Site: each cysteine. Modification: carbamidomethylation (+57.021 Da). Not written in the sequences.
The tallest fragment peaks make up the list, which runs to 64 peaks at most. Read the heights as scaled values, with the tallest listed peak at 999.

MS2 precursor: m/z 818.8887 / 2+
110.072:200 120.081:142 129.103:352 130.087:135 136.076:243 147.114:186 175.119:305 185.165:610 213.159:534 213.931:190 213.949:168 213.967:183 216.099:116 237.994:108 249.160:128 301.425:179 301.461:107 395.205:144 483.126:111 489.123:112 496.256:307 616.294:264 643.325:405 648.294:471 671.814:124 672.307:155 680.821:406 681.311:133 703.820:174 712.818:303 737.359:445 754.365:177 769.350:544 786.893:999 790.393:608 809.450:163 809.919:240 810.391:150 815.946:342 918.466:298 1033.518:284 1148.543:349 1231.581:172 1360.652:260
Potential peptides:
1) VLEM[Oxidation]DDKFFTGYR | very strong
Formula: C74H109N17O23S; Precursor mass error: +1.6 ppm; Backbone bonds with an ion: 10 of 12; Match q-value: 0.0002; Source protein: Xanthine dehydrogenase/oxidase (xdh, E7F022); Residues: 399-411; Measured neutral mass: 1635.763 Da; Stretches of unproven order: D6-K7, G11-Y12
Fragment assignments: 786.893 = prec-64^2, 185.165 = a2, 790.393 = y6, 769.350 = y12^2, 213.159 = b2, 648.294 = y10^2, 737.359 = y12-64^2, 680.821 = y11-64^2, 643.325 = y5, 1148.543 = y9, 496.256 = y4, 175.119 = y1, 712.818 = y11^2, 1033.518 = y8, 616.294 = y10-64^2, 136.076 = imm Y, 703.820 = y11-18^2, 1231.581 = y10-64, 810.391 = prec-17^2, 395.205 = y3, 120.081 = imm F

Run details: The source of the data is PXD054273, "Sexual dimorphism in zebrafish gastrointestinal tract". Material from Danio rerio was analysed. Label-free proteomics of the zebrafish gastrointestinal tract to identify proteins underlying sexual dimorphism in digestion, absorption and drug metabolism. Experimental condition: material: gastrointestinal tract. Digestion enzyme: trypsin. Instrument used: Q Exactive HF. Fragmentation used: HCD.